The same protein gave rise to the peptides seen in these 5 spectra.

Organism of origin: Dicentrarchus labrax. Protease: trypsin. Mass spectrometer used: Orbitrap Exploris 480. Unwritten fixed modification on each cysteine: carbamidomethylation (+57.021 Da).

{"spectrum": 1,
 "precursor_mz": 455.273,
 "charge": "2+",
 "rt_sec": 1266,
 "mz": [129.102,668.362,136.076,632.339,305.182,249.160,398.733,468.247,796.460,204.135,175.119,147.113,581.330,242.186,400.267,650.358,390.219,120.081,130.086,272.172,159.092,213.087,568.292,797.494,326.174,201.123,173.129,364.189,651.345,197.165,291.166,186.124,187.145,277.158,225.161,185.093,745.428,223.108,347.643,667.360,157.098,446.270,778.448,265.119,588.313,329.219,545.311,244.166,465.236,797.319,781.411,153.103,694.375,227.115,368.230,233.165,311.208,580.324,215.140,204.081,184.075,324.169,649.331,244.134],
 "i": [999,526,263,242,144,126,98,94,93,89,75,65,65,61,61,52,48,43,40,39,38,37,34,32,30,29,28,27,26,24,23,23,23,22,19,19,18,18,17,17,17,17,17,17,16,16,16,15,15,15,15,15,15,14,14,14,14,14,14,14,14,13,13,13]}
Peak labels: y_1 at 147.113, y_2 at 204.135, y_3 at 305.182, y_4 at 468.247, y_5 at 581.330, y_5++ at 291.166, y_6 at 668.362, y_7 at 796.460, y_7++ at 398.733, b_2 at 242.186, b_3 at 329.219, y_1-H2O at 129.102, y_1-NH3 at 130.086, y_2-H2O at 186.124, y_6-H2O at 650.358, y_6-NH3++ at 326.174, y_7-H2O at 778.448, y_7-NH3++ at 390.219, b_2-NH3 at 225.161, b_3-H2O at 311.208, b_7-H2O at 745.428, p-H2O++ at 446.270, int. SL-CO at 173.129, int. SL at 201.123, int. YT at 265.119, int. SLY at 364.189, int. SLYT at 465.236, immonium Y at 136.076
Call: LKSLYTGK (near certain, 99%)

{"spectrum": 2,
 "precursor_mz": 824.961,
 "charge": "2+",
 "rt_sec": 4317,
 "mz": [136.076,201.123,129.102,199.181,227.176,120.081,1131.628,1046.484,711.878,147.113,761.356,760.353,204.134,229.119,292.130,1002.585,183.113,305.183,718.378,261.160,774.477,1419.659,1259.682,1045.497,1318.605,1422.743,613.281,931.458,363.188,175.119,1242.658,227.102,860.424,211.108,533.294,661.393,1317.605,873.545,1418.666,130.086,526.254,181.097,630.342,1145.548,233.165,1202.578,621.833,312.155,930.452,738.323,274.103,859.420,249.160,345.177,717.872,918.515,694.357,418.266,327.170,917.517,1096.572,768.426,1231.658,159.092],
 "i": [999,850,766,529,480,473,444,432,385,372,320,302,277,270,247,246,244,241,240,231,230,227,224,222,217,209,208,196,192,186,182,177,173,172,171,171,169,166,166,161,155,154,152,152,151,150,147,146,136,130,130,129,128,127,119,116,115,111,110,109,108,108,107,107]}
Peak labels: y_1 at 147.113, y_2 at 204.134, y_3 at 305.183, y_4 at 418.266, y_5 at 533.294, y_6 at 661.393, y_7 at 774.477, y_8 at 873.545, y_9 at 1002.585, y_10 at 1131.628, y_11 at 1259.682, y_11++ at 630.342, y_12 at 1422.743, y_12++ at 711.878, y_13++ at 768.426, b_2 at 227.176, b_10 at 1231.658, y_1-H2O at 129.102, y_1-NH3 at 130.086, y_11-NH3 at 1242.658, y_11-NH3++ at 621.833, a_2 at 199.181, int. EV-CO at 201.123, int. EV-H2O at 211.108, int. EV at 229.119, int. YQ at 292.130, immonium Y at 136.076
Call: LLYQEEVLKDITGK (near certain, 99%)

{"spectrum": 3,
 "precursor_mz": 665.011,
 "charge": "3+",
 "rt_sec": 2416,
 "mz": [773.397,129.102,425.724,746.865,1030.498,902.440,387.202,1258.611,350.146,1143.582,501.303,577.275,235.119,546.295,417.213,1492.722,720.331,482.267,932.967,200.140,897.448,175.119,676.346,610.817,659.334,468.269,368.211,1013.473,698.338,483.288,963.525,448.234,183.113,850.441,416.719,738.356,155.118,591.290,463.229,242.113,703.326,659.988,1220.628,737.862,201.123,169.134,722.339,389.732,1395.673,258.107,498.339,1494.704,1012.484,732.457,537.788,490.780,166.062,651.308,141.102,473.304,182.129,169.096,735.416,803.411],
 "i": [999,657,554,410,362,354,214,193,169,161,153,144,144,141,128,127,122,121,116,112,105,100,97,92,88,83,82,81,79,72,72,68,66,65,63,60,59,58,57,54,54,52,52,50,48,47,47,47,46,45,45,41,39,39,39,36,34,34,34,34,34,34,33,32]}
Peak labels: y_1 at 175.119, y_3 at 448.234, y_4 at 577.275, y_5 at 676.346, y_6 at 773.397, y_6++ at 387.202, y_7 at 902.440, y_8 at 1030.498, y_9 at 1143.582, y_10 at 1258.611, y_11 at 1395.673, y_11++ at 698.338, y_12 at 1492.722, y_12++ at 746.865, y_13++ at 803.411, y_15++ at 897.448, y_16++ at 932.967, b_2 at 200.140, b_5 at 501.303, b_7 at 735.416, b_7++ at 368.211, b_8 at 850.441, b_8++ at 425.724, b_9 at 963.525, b_9++ at 482.267, b_10++ at 546.295, b_11 at 1220.628, b_11++ at 610.817, y_8-H2O at 1012.484, y_8-NH3 at 1013.473, y_12-H2O++ at 737.862, y_12-NH3++ at 738.356, b_2-H2O at 182.129, b_2-NH3 at 183.113, b_5-H2O at 483.288, b_8-H2O++ at 416.719, b_8-NH3++ at 417.213, b_10-NH3++ at 537.788, int. SI at 201.123, int. PH at 235.119, int. QE at 258.107, int. PHD at 350.146, int. IPHD at 463.229, int. PHDIQ at 591.290, int. PHDIQE at 720.331
Call: KATSIPHDIQEPVECLR (near certain, 99%)

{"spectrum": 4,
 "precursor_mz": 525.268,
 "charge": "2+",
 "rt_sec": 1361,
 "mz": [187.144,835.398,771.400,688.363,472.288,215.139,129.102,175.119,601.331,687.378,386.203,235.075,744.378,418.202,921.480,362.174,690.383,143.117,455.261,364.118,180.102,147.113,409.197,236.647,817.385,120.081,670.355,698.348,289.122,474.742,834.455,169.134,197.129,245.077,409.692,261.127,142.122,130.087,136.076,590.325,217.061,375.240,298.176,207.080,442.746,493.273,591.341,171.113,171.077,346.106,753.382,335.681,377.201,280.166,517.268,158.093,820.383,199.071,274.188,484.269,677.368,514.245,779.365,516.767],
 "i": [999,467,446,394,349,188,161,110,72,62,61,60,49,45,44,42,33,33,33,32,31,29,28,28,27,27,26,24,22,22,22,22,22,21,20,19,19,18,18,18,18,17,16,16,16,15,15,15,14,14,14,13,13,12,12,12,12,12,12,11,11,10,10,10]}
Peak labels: y_1 at 175.119, y_2 at 274.188, y_4 at 472.288, y_4++ at 236.647, y_5 at 601.331, y_6 at 688.363, y_7 at 835.398, y_7++ at 418.202, y_8++ at 474.742, b_2 at 215.139, b_3 at 362.174, y_1-NH3 at 158.093, y_4-NH3 at 455.261, y_6-H2O at 670.355, y_6-H2O++ at 335.681, y_7-CH4SO at 771.400, y_7-H2O at 817.385, y_7-CH4SO++ at 386.203, y_7-H2O++ at 409.197, y_7-NH3++ at 409.692, y_8-CH4SO++ at 442.746, b_2-H2O at 197.129, b_3-CH4SO at 298.176, a_2 at 187.144, int. M[Oxidation]S-CO at 207.080, int. M[Oxidation]S at 235.075, int. IM[Oxidation] at 261.127, int. M[Oxidation]SE-H2O at 346.106, int. M[Oxidation]SE at 364.118
Call: TIM[Oxidation]SEPTVR (near certain, 99%)

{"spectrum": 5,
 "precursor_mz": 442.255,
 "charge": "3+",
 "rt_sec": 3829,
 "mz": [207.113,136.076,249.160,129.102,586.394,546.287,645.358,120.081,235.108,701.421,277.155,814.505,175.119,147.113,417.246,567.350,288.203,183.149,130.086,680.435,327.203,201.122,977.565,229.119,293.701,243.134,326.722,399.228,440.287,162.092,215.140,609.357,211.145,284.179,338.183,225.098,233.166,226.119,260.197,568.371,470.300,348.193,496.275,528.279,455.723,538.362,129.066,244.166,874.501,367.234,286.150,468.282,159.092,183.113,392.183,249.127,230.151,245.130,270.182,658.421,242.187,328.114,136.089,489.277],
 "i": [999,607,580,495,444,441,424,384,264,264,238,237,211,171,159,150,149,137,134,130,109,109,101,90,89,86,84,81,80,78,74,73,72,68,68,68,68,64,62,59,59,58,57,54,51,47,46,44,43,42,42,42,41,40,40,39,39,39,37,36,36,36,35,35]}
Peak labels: y_1 at 147.113, y_2 at 260.197, y_5 at 586.394, y_5++ at 293.701, y_6 at 701.421, y_7 at 814.505, y_8 at 977.565, b_2 at 235.108, b_3 at 348.193, y_1-H2O at 129.102, y_1-NH3 at 130.086, y_2-H2O at 242.187, a_2 at 207.113, int. ID-CO at 201.122, int. ID at 229.119, int. TK at 230.151, int. IY-CO at 249.160, int. IY at 277.155, int. PTK at 327.203, int. YID at 392.183, int. PTKI at 440.287, immonium F at 120.081, immonium Y at 136.076
Call: SFIYIDPTKIK (near certain, 99%)
Probably co-isolated: VKLEPIVEELR/3 at m/z 442.27, with y_1 at 175.119, y_2 at 288.203, y_3 at 417.246, b_4 at 470.300, y_4 at 546.287, b_5 at 567.350, y_5 at 645.358, b_6 at 680.435

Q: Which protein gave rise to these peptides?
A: Alpha-2-macroglobulin (LOC127362163, A0A8P4KEH9).

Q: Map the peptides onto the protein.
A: KATSIPHDIQEPVECLR (637-653), TIMSEPTVR (719-727), SFIYIDPTKIK (1068-1078), LLYQEEVLKDITGK (1292-1305), LKSLYTGK (1358-1365).

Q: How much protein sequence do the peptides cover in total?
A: The peptides include 59 of the 1464 residues of the protein (4%).